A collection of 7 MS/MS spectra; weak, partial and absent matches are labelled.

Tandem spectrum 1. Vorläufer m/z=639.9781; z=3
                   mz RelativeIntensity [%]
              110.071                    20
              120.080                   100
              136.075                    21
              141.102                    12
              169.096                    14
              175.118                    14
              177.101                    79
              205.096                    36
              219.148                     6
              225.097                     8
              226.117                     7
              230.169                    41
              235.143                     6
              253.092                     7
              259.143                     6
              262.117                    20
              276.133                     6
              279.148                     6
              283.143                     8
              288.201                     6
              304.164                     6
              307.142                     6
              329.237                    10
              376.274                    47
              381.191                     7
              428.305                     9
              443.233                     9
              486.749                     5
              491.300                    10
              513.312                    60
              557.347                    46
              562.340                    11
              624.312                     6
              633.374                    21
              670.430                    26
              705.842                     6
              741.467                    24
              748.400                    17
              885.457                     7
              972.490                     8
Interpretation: GFGFVYFQSHDAADK(+229.16) - confident, 99%
Backbone bonds with an ion: 11 of 14
Residues the ladder does not order: G1-F2, F4-V5, F7-Q8
Peaks accounted for: imm. H 110.071, imm. F 120.080, imm. Y 136.075, a2 177.101, b2 205.096, internal-SH 225.097, intact tag 230.169, internal-HD 253.092, b3 262.117, internal-FQ 276.133, internal-GFV 304.164, y1 376.274, y6(2+) 443.233, y7(2+) 486.749, y2 491.300, y3 562.340, y9(2+) 624.312, y4 633.374, y10(2+) 705.842, y5 748.400, y6 885.457, y7 972.490

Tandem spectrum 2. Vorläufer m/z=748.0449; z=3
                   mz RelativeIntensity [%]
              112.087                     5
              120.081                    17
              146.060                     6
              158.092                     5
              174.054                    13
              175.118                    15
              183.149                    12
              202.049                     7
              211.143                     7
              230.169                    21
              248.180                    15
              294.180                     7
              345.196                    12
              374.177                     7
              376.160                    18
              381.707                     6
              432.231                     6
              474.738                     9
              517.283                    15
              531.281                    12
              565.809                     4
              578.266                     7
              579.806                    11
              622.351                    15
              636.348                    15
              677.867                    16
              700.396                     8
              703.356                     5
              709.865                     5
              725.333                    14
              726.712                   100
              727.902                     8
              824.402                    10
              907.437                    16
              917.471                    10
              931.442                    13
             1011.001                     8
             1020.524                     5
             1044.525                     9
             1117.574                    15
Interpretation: (+229.16)-DFNREGLPLM(+15.99)VFANW(+31.99)R - probable, 90%
Backbone bonds with an ion: 10 of 15
Residues the ladder does not order: F2-R4, E5-G6, A13-W15
Peaks accounted for: imm. R-NH3 112.087, imm. F 120.081, y1-NH3 158.092, y1 175.118, intact tag 230.169, b1 345.196, y2-NH3 376.160, b4(2+) 381.707, b6(2+) 474.738, b7(2+) 531.281, y4 578.266, b8(2+) 579.806, b9(2+) 636.348, b10(2+) 709.865, y5 725.333, precursor-CH4SO(3+) 726.712, y6 824.402, y7-CH4SO 907.437, b6-NH3 931.442, y8-CH4SO 1020.524, b7-NH3 1044.525, y9-CH4SO 1117.574

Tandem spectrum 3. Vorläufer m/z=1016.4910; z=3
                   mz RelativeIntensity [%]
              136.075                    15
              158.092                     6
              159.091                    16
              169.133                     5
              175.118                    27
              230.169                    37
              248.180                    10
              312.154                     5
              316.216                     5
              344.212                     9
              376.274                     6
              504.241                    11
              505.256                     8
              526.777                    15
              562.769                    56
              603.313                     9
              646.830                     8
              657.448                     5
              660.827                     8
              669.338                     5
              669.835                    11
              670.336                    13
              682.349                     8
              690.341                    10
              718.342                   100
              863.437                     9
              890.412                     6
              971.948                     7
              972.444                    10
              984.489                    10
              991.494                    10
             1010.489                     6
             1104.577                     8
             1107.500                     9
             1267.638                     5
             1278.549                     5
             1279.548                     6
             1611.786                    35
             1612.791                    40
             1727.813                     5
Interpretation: (+229.16)-NC(+57.02)VSYRDPVN(+0.98)GTWYIQSLC(+57.02)QSLR via the M+1 peak - probable, 90%
Backbone bonds with an ion: 13 of 22
Residues the ladder does not order: Y5-R6, P8-V9, G11-W13, S17-L22
Peaks accounted for: imm. Y 136.075, y1-NH3 158.092, imm. W 159.091, y1 175.118, intact tag 230.169, internal-DPV 312.154, a1 316.216, b1 344.212, b2 504.241, b6(2+) 505.256, b7(2+) 562.769, b3 603.313, b9(2+) 660.827, b4 690.341, b10(2+) 718.342, y7 863.437, b13(2+) 890.412, b14(2+) 971.948, b14(2+) M+1 972.444, y8 991.494, precursor-NH3(3+) 1010.489, y9 1104.577, b7-NH3 1107.500, y10 1267.638, y13 1611.786, y13 M+1 1612.791

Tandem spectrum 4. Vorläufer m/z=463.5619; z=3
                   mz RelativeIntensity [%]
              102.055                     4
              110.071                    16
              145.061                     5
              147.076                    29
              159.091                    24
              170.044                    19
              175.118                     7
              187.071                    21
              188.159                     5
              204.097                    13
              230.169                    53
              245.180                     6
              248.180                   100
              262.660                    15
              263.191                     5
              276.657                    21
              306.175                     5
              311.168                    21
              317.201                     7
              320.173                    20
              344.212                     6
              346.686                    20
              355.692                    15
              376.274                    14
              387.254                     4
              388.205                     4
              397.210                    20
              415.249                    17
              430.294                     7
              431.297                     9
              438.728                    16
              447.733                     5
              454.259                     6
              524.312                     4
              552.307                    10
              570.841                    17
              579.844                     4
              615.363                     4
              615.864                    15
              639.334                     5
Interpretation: (+229.16)-NAHSATTWSGQ - confident, 99%
Backbone bonds with an ion: 7 of 10
Residues the ladder does not order: T6-S9
Peaks accounted for: imm. H 110.071, internal-SG 145.061, y1 147.076, imm. W 159.091, y2-NH3 187.071, y2 204.097, intact tag 230.169, b3(2+) 276.657, b4-H2O(2+) 311.168, b4(2+) 320.173, b1 344.212, b5-H2O(2+) 346.686, b5(2+) 355.692, a2 387.254, b6-H2O(2+) 397.210, b2 415.249, b7-H2O(2+) 447.733, a3 524.312, b3 552.307, b4 639.334

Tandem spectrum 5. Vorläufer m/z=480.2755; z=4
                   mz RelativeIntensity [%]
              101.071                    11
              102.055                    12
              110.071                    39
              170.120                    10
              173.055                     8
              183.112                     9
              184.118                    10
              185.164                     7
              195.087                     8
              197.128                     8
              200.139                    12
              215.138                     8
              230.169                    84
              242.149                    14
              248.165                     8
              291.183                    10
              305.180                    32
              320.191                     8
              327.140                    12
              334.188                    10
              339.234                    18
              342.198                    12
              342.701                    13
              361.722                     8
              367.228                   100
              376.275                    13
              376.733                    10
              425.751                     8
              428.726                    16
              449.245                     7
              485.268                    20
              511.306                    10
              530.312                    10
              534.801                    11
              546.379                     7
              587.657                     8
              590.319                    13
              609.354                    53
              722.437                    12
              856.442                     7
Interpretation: (+229.16)-HIEIQVLGDK(+229.16)HGN - confident, 99%
Backbone bonds with an ion: 8 of 12
Residues the ladder does not order: I2-E3, G8-D9, H11-N13
Peaks accounted for: imm. Q 101.071, imm. E 102.055, imm. H 110.071, y2-NH3 173.055, b1(2+) 184.118, internal-HG 195.087, intact tag 230.169, internal-IQ 242.149, b3(2+) 305.180, y3 327.140, y4-NH3(2+) 334.188, a1 339.234, y4(2+) 342.701, b4(2+) 361.722, b1 367.228, b5(2+) 425.751, y6(2+) 428.726, y7(2+) 485.268, internal-GDK(+229.16) 530.312, y8(2+) 534.801, y9-NH3(2+) 590.319, b3 609.354, b4 722.437, y6 856.442

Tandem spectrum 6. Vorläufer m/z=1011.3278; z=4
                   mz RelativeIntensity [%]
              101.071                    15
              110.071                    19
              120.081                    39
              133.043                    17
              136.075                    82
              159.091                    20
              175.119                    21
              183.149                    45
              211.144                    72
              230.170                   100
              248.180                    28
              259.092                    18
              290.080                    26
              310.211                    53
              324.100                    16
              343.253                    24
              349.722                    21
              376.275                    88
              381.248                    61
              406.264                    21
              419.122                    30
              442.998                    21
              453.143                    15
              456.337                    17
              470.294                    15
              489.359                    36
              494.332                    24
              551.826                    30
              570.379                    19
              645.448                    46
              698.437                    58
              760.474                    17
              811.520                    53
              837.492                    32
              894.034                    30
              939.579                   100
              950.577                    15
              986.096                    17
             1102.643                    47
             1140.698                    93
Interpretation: (+229.16)-LLNQLQYC(+57.02)EEAGIPLVAIIGEQELK(+229.16)DGVIK(+229.16) via the M+1 peak - confident, 99%
Backbone bonds with an ion: 16 of 29
Residues the ladder does not order: C8-I13, P14-V16, G20-K25, G27-V28
Peaks accounted for: imm. Q 101.071, imm. C(cam) 133.043, imm. Y 136.075, internal-IP-CO 183.149, internal-IP 211.144, intact tag 230.170, internal-EE 259.092, internal-C(+57.02)E 290.080, internal-PLV 310.211, internal-YC(+57.02) 324.100, b1 343.253, y1 376.275, internal-GIPL 381.248, internal-C(+57.02)EE 419.122, internal-YC(+57.02)E 453.143, b2 456.337, y2 489.359, internal-PLVAI 494.332, b3 570.379, y4 645.448, b4 698.437, y5 760.474, b5 811.520, y11(2+) 837.492, y12(2+) 894.034, b6 939.579, y13(2+) 950.577, y14(2+) 986.096, b7 1102.643, y17(2+) 1140.698

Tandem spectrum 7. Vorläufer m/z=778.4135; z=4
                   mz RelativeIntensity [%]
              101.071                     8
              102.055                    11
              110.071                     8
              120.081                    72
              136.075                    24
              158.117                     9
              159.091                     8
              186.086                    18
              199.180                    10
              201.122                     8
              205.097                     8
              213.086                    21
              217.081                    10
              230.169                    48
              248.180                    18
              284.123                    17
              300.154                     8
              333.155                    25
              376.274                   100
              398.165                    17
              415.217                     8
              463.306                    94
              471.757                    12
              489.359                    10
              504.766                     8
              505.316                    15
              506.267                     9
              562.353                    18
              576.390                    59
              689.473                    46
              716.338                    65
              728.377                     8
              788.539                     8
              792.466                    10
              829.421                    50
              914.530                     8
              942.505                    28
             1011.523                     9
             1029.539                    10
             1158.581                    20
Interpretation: (+229.16)-NQEDLLSEFGQFLPDANSSVLLSK(+229.16) via the M+1 peak - likely, 80% / (+229.16)-NQEDLLSEFGQFLPDAN(+0.98)SSVLLSK(+229.16) - unlikely, 10%
Either deamidation, or the instrument picked a heavier isotope.
Peaks accounted for under the best match: imm. Q 101.071, imm. E 102.055, imm. F 120.081, internal-GQ 186.086, internal-LS 201.122, internal-FG 205.097, internal-PD 213.086, internal-SE 217.081, intact tag 230.169, internal-PDA 284.123, internal-FGQ 333.155, y1 376.274, internal-PDAN 398.165, y2 463.306, y3 576.390, y4 689.473, b4 716.338, y5 788.539, b5 829.421, b6 942.505, b7-H2O 1011.523, b7 1029.539, b8 1158.581

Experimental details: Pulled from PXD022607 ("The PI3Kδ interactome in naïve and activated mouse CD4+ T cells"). The origin of the sample is Mus musculus. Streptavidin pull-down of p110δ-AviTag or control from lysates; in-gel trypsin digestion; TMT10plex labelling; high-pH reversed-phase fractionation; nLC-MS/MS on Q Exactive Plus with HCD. Experimental condition: material: CD4+ T cell blasts; extract: streptavidin affinity purification; mixed: p110δ-AviTag vs control pull-down, unstimulated vs TCR-stimulated. Protein cleavage by trypsin. Instrument used: Q Exactive Plus. Fragmentation used: HCD.